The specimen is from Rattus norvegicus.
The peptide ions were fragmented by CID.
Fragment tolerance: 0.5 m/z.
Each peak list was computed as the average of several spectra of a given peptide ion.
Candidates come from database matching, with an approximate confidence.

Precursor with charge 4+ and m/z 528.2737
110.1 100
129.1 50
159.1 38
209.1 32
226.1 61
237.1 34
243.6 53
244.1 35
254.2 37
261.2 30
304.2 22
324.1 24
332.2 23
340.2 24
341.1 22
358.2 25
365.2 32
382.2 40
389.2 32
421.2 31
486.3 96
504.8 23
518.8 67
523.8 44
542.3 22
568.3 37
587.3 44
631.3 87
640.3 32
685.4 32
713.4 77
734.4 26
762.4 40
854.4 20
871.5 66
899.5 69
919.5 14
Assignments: immonium H (110.1), a1+ or y1-H2O+ (129.1), immonium W (159.1), a2+ (226.1), b2-NH3+ (237.1), y5++ (243.6), b2+ (254.2), y2+ (261.2), y3+ (332.2), b3-NH3+ (365.2), b3+ (382.2), y4+ (389.2), y5+ (486.3), b8++ (518.8), parent-H2O++++ (523.8), b14+++ (542.3), b9++ (568.3), y6+ (587.3), b11++ (640.3), b6+ (713.4), y7+ (734.4), b13++ (762.4), b7+ (899.5)
Possible identities: {"RPQPPHWHVGSPFTPGANK": "99%"}
Mods: none
Chemical formula: C97H140N30O24
Theoretical neutral mass: 2109.0657 Da
Share of listed intensity explained: 70%
Organism: Rattus norvegicus